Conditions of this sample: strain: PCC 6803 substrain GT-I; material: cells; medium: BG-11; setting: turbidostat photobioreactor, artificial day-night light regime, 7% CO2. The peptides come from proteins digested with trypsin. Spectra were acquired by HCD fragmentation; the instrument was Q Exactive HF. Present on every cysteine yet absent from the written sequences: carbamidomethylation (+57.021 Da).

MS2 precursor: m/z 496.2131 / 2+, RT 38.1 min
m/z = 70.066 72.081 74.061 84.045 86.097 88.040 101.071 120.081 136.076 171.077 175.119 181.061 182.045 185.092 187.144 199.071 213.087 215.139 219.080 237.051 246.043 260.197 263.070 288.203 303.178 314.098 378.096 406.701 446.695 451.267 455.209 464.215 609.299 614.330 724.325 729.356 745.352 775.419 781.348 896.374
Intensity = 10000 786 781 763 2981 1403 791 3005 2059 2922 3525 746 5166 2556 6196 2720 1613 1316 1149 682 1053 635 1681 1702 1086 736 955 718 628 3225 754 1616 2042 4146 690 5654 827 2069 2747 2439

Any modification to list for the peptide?
Yes. Present: oxidation on M2.

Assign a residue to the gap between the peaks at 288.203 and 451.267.
Measured gap 163.064 versus residue mass 163.063: a match to tyrosine (Y).

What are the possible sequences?
#1 DM[Oxidation]DYYLR | 99%

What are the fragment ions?
imm. L/I = 86.097, a1 = 88.040, imm. Y = 136.076, y1 = 175.119, b2-CH4SO = 199.071, b2 = 263.070, y2 = 288.203, b3-CH4SO = 314.098, b3 = 378.096, y3 = 451.267, precursor-CH4SO(2+) = 464.215, y4 = 614.330, y5 = 729.356

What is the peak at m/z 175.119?
m/z 175.119 represents y1, namely the last residue (R), charge 1+.

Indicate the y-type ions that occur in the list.
y1, y2, y3, y4 and y5.